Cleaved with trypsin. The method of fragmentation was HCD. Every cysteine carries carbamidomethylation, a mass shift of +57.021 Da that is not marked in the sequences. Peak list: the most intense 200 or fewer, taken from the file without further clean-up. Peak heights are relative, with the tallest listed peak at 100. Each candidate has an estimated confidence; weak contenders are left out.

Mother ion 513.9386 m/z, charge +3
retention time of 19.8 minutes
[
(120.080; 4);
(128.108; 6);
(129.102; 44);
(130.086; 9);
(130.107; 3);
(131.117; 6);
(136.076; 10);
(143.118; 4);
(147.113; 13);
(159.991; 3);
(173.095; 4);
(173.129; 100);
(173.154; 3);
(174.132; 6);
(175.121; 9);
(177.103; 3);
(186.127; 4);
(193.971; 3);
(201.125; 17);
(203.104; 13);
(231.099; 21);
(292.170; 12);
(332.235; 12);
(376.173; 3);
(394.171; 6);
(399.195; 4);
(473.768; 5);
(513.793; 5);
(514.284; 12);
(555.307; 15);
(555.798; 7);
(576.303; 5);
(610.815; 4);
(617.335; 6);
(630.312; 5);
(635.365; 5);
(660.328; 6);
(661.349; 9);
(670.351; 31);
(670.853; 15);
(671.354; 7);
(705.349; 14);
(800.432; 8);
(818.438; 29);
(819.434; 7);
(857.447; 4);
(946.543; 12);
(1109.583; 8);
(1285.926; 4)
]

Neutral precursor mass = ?
1538.794 Da, which is the difference m/z − 1.00728 multiplied by 3.

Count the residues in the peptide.
It has 13 residues.

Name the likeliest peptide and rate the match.
TVTEYKIEEDGKK, 99%

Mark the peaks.
129.10 (y_1-18) | 130.09 (y_1-17) | 130.11 (y_1-18+i) | 136.08 (imm Y) | 147.11 (y_1) | 173.13 (a_2) | 174.13 (a_2+i) | 186.13 (int GK) | 201.13 (b_2) | 203.10 (int TE-28) | 231.10 (int TE) | 292.17 (int YK) | 332.24 (y_3) | 473.77 (y_8^2) | 555.31 (y_9^2) | 576.30 (y_5) | 610.82 (y_10-18^2) | 661.35 (y_11-18^2) | 670.35 (y_11^2) | 670.85 (y_11^2+i) | 671.35 (y_11^2+2i) | 705.35 (y_6) | 800.43 (y_7-18) | 818.44 (y_7) | 819.43 (y_7+i) | 946.54 (y_8) | 1109.58 (y_9)